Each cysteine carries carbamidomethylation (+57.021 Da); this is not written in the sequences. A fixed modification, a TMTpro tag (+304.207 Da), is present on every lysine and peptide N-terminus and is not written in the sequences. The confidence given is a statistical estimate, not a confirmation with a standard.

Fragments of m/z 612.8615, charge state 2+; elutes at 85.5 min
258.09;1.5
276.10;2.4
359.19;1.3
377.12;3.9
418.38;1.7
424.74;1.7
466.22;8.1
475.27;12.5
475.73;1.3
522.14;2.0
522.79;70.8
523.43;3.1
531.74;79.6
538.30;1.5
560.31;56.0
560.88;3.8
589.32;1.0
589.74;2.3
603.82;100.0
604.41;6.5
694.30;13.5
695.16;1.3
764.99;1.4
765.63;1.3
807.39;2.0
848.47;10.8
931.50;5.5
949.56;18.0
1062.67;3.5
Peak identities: 276.10 = y3 +IGS; 377.12 = y4 +T; 694.30 = y7 +PGY; 807.39 = y8 +L; 848.47 = b5; 949.56 = b6 +T; 1062.67 = b7 +I; 258.09 = y3-18; 359.19 = y4-18; 522.14 = y5-18; 931.50 = b6-18; 603.82 = prec-18^2; 695.16 = y7 13C
Possible identities:
#1 LLPGYTIGS, 0.99
Modifications: only the fixed ones
Theoretical neutral mass: 1223.7086 Da
Error: -0.1 ppm
Explained intensity: 40%
Backbone bonds with an ion: 5 of 8
Source protein: Maltose/maltodextrin ABC transporter, substrate binding periplasmic protein MalE (KY5_2223, A0A291Q685)
Position in protein: 423-431
Species: Streptomyces formicae
Precursor neutral mass: 1223.708 Da
Stretches of unproven order: P3-Y5, G8-S9

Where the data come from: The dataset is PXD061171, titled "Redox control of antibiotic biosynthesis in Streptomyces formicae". Species of origin: Streptomyces formicae. Conditions of this sample: material: whole-cell biomass; medium: SFM agar; time: 5 days growth. Protease: trypsin. Spectra were recorded on Orbitrap Eclipse using CID fragmentation. Expect fragment mass errors of up to 0.5 m/z.